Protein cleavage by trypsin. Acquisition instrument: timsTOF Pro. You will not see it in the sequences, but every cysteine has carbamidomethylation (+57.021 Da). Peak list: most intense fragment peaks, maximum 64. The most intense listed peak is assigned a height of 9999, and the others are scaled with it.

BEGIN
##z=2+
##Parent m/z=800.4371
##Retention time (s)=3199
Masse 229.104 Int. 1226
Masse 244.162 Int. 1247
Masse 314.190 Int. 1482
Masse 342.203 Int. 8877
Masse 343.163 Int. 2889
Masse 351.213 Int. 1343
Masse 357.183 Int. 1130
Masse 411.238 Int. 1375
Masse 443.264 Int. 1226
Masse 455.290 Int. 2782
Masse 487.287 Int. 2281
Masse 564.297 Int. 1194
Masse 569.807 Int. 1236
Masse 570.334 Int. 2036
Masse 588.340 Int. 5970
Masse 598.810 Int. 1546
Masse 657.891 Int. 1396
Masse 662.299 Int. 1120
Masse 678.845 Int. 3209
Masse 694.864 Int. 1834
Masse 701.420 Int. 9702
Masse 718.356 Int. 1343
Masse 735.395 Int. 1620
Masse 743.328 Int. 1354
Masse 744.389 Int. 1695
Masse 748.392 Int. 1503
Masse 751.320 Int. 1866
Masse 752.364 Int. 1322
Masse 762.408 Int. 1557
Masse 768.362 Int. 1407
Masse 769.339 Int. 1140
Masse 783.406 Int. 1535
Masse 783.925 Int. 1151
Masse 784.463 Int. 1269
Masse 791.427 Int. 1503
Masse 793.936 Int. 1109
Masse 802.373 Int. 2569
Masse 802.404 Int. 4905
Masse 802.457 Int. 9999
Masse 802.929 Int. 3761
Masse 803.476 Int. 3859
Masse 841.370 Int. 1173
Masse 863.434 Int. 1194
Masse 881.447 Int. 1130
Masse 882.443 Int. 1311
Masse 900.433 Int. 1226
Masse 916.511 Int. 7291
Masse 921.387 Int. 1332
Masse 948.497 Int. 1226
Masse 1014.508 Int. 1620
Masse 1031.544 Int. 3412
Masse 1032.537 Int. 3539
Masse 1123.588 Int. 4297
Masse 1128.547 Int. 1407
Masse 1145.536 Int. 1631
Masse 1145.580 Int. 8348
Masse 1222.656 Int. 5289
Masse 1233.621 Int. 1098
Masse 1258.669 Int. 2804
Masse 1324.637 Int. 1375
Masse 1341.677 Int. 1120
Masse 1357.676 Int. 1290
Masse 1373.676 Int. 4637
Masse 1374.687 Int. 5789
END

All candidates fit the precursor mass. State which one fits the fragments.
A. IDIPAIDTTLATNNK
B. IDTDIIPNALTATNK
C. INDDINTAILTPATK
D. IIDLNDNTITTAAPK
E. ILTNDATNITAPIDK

Option: D; peptide: IIDLNDNTITTAAPK. Matching the b and y ions to the spectrum gives 2 for A, 1 for B, 1 for C, 13 for D and 1 for E.

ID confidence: 99%
Fragment matches: 244.162 (y(2)); 342.203 (b(3)); 343.163 (int(DLN)); 351.213 (y(7)(2+)); 455.290 (b(4)); 487.287 (y(5)); 564.297 (y(11)-H2O(2+)); 570.334 (y(6)-H2O); 588.340 (y(6)); 678.845 (y(13)-NH3(2+)); 701.420 (y(7)); 784.463 (y(8)-H2O); 791.427 (p-H2O(2+)); 802.457 (y(8)); 881.447 (b(8)-H2O); 916.511 (y(9)); 1014.508 (y(10)-NH3); 1031.544 (y(10)); 1128.547 (y(11)-NH3); 1145.580 (y(11)); 1258.669 (y(12)); 1373.676 (y(13)); 1374.687 (y(13) M+1)